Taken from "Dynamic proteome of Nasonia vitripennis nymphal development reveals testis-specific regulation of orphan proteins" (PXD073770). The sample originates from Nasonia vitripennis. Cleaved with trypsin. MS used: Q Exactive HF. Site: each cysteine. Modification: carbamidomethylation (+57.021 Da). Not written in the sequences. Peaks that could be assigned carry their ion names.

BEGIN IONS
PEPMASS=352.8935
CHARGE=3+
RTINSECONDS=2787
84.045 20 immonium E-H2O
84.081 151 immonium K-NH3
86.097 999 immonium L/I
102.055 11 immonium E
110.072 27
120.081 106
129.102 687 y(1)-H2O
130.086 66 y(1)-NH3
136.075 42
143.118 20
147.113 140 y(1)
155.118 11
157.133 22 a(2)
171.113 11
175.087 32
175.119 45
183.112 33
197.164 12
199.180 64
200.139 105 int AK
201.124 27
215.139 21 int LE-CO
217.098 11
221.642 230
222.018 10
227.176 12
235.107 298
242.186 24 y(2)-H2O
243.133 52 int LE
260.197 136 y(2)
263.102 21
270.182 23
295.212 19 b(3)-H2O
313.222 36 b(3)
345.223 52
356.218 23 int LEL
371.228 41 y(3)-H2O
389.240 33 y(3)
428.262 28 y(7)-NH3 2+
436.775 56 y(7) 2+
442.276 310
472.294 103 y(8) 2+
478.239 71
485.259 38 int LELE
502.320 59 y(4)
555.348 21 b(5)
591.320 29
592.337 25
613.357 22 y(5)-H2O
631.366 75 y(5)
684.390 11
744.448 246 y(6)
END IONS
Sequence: IAKLELELK
Certainty: firm
Mods: none
Chemical formula: C49H89N11O14
Precursor error: -0.4 ppm
Observed mass: 1055.659 Da
Stretches of unproven order: none